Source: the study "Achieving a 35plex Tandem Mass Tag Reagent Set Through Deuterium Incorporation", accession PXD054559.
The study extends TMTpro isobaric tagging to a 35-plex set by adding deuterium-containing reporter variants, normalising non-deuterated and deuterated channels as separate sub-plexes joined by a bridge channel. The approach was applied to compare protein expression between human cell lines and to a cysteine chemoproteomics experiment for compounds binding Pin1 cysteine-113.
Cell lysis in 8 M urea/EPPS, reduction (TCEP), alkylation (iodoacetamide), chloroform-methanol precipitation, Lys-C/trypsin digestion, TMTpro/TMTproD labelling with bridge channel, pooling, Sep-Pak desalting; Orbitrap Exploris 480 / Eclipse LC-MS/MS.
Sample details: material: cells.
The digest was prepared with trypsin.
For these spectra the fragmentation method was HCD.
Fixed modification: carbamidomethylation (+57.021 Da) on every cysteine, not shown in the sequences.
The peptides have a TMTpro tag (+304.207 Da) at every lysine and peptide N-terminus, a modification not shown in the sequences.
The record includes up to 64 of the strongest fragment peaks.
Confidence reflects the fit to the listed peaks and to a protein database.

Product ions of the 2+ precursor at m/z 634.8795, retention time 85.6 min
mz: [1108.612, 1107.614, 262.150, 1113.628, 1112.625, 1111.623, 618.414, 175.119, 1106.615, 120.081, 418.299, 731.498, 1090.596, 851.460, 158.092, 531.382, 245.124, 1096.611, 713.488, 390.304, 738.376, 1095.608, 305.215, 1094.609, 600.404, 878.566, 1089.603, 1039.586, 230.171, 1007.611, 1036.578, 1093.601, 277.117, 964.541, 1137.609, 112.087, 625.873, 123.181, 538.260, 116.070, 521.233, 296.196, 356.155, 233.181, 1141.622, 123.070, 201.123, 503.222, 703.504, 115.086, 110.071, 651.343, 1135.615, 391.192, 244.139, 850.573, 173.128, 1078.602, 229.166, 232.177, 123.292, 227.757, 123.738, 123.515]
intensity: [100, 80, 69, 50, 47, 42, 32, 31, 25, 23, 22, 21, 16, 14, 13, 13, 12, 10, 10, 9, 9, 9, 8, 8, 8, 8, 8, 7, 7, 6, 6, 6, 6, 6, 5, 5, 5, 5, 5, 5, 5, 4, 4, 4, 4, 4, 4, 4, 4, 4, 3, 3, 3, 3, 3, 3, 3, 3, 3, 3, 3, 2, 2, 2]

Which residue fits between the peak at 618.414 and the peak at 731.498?
The peaks are 113.084 apart, matching leucine or isoleucine (L/I) with residue mass 113.084.

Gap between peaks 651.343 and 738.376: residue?
A difference of 87.033 is observed; it matches serine (S), residue mass 87.032.

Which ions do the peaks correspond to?
y1 +R 175.12, y2 +S 262.15, y3 +E 391.19, y4 +F 538.26, y5 +I 651.34, y6 +S 738.38, y7 +L 851.46, b1 +L 418.30, b2 +L 531.38, b3 +S 618.41, b4 +I 731.50, b5 +F 878.57, b6 +E 1007.61, y1-NH3 158.09, y2-H2O 244.14, y2-NH3 245.12, y4-NH3 521.23, b3-H2O 600.40, b4-H2O 713.49, a1 390.30, a4 703.50, a5 850.57, p-H2O++ 625.87, imm(R-NH3) 112.09, imm(F) 120.08, cleaved tag 305.22

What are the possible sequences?
LLSIFESR
Confidence: very high

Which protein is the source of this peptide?
Erythroid differentiation-related factor 1 (EDRF1, Q3B7T1), residues 1155 to 1162.

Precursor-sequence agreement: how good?
The error is -1.3 ppm relative to the theoretical m/z of 634.8803.